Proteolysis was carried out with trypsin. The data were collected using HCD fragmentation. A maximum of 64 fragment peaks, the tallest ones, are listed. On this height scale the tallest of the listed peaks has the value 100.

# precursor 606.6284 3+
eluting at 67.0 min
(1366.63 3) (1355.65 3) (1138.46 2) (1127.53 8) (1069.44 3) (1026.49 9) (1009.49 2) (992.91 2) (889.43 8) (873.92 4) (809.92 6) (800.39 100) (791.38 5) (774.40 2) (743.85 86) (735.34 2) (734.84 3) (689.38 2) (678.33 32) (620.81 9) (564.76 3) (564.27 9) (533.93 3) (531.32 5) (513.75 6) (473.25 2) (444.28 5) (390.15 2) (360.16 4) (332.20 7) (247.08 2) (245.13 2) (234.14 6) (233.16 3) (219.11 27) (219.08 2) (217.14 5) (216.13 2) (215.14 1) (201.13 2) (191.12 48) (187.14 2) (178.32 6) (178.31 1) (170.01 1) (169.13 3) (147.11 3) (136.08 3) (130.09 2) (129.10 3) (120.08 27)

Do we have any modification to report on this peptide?
No reportable modification.

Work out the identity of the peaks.
147.11 (y1 +K) | 234.14 (y2 +S) | 444.28 (y4 +PL) | 531.32 (y5 +S) | 774.40 (y7 +NE) | 889.43 (y8 +D) | 1026.49 (y9 +H) | 513.75 (y9 2+) | 1127.53 (y10 +T) | 564.27 (y10 2+) | 620.81 (y11 2+ +I) | 1355.65 (y12 +D) | 678.33 (y12 2+) | 743.85 (y13 2+ +M) | 800.39 (y14 2+ +L) | 533.93 (y14 3+) | 873.92 (y15 2+ +F) | 219.11 (b2 +AF) | 332.20 (b3 +L) | 129.10 (y1-H2O) | 130.09 (y1-NH3) | 216.13 (y2-H2O) | 734.84 (y13-H2O 2+) | 735.34 (y13-NH3 2+) | 791.38 (y14-H2O 2+) | 191.12 (a2) | 187.14 (internal IT-CO) | 201.13 (internal LS) | 215.14 (internal IT) | 217.14 (internal LM-CO) | 219.08 (internal MD-CO) | 245.13 (internal LM) | 247.08 (internal MD) | 360.16 (internal LMD) | 120.08 (F immonium)

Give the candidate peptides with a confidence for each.
AFLMDITHDNESPLSK
Reliability: near certain, 99%